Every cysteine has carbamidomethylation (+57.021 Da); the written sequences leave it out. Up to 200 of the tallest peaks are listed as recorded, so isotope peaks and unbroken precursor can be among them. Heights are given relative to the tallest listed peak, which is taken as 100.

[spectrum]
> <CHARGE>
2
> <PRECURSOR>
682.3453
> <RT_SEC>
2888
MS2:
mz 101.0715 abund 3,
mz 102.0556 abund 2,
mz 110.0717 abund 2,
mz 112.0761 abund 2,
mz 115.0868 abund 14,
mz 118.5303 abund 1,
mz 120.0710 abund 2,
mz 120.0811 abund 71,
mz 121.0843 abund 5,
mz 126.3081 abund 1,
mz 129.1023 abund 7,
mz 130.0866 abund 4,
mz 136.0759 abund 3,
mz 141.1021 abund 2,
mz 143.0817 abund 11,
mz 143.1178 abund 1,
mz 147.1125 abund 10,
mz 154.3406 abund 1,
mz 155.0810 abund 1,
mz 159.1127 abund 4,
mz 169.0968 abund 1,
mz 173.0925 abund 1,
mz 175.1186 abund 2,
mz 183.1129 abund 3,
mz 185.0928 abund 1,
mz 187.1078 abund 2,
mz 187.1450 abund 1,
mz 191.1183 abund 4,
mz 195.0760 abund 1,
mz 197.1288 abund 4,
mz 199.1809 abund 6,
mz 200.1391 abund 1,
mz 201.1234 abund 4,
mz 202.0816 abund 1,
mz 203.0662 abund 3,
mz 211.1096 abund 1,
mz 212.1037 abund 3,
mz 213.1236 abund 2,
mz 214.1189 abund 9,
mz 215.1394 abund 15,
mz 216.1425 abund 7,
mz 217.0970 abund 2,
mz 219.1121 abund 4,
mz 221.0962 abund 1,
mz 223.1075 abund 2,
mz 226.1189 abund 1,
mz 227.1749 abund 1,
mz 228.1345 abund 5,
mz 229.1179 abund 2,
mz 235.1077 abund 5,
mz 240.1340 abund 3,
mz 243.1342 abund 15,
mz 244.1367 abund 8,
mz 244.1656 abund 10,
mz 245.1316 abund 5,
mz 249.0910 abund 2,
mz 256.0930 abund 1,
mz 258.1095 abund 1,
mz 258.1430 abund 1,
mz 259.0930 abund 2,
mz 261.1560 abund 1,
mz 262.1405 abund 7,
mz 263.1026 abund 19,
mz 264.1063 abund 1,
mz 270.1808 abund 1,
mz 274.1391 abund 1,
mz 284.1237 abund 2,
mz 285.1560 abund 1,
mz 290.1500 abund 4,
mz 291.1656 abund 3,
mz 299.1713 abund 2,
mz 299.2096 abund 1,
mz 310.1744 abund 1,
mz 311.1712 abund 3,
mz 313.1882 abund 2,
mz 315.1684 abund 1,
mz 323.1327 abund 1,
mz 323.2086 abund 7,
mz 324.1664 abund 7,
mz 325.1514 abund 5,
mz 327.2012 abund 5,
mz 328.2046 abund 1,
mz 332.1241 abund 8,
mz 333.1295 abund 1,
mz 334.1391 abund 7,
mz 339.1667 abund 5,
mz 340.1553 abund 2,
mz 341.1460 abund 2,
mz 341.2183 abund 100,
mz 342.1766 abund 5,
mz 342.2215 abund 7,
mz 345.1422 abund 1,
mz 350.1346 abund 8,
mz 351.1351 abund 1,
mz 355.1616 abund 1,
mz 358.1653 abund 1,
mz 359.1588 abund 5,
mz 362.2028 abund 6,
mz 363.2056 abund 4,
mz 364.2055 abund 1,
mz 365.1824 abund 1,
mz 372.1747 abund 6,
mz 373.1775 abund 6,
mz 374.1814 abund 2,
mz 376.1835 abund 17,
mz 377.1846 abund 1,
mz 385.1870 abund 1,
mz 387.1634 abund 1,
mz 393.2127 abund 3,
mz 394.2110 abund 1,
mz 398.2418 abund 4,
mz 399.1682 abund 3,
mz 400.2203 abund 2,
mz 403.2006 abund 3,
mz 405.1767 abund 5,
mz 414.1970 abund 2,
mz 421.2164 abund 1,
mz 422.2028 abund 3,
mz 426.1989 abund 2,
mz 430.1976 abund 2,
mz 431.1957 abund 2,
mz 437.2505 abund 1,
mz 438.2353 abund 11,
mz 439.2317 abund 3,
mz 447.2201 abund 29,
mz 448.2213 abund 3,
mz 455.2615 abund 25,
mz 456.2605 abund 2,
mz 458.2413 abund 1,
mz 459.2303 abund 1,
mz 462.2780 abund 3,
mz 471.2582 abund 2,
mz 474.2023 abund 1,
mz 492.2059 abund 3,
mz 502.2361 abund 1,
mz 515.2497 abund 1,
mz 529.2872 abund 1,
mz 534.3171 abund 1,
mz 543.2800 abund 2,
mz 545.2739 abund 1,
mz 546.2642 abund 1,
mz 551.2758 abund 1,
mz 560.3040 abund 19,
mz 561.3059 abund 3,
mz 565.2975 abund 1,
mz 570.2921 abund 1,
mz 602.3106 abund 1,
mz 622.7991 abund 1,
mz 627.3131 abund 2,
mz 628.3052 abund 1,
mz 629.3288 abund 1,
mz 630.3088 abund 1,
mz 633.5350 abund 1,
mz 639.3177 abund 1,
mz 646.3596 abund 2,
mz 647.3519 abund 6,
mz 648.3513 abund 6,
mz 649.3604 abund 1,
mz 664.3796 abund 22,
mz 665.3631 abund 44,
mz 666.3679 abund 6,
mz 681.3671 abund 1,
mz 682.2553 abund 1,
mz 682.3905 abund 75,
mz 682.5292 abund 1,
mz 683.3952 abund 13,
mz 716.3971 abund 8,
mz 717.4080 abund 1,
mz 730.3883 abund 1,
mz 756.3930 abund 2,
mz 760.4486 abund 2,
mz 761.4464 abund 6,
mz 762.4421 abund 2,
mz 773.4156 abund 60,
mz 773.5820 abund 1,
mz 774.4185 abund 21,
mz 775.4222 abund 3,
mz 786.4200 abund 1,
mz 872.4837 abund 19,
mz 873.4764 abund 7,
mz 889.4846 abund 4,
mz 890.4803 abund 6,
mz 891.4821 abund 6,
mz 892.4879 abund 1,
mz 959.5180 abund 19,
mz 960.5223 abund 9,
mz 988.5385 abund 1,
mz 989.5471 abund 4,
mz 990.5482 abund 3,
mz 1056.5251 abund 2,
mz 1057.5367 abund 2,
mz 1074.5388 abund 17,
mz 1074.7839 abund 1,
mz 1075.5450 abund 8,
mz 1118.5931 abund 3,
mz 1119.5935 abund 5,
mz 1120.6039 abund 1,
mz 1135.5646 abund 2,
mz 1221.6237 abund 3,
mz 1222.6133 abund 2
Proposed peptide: AAFDSVGK(+27.99)IANDK - high, 90%
Precursor error: -1.4 ppm | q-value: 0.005 | Protein match: Myosin regulatory light chain 2 (Mlc2, P18432) | Position in protein: 102-114 | Protein's organism: Drosophila melanogaster | Measured neutral mass: 1362.676 Da
Peak assignments: 115.0868 -> a2 | 120.0811 -> Imm-F | 121.0843 -> Imm-F 13C | 129.1023 -> y1-H2O | 130.0866 -> y1-NH3 | 143.0817 -> b2 | 147.1125 -> y1 | 262.1405 -> y2 | 290.1500 -> b3 | 299.1713 -> internal IAN | 313.1882 -> internal VGK(+27.99) | 327.2012 -> internal GK(+27.99)I | 328.2046 -> internal GK(+27.99)I 13C | 332.1241 -> internal FDS-H2O | 333.1295 -> internal FDS-H2O 13C | 334.1391 -> internal AFD | 341.2183 -> internal K(+27.99)IA | 342.2215 -> internal K(+27.99)IA 13C | 350.1346 -> internal FDS | 351.1351 -> internal FDS 13C | 359.1588 -> y3-NH3 | 376.1835 -> y3 | 377.1846 -> a4 | 387.1634 -> b4-H2O | 398.2418 -> internal GK(+27.99)IA | 400.2203 -> internal SVGK(+27.99) | 405.1767 -> b4 | 414.1970 -> internal IAND | 430.1976 -> y4-NH3 | 447.2201 -> y4 | 448.2213 -> y4 13C | 455.2615 -> internal K(+27.99)IAN | 456.2605 -> internal K(+27.99)IAN 13C | 471.2582 -> y9-H2O(2+) | 474.2023 -> b5-H2O | 492.2059 -> b5 | 543.2800 -> y5-NH3 | 560.3040 -> y5 | 561.3059 -> y5 13C | 602.3106 -> y11-H2O(2+) | 716.3971 -> y6 | 756.3930 -> y7-NH3 | 773.4156 -> y7 | 774.4185 -> y7 13C | 775.4222 -> y7 13C2 | 872.4837 -> y8 | 959.5180 -> y9 | 960.5223 -> y9 13C | 1056.5251 -> y10-H2O | 1057.5367 -> y10-H2O 13C | 1074.5388 -> y10 | 1075.5450 -> y10 13C | 1221.6237 -> y11

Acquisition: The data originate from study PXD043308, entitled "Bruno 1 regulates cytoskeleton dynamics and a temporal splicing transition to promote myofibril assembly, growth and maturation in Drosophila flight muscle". Material from Drosophila melanogaster was analysed. Experimental condition: material: flight muscle. Enzyme: trypsin. Peptides were fragmented with HCD and the spectra were recorded on Q Exactive HF.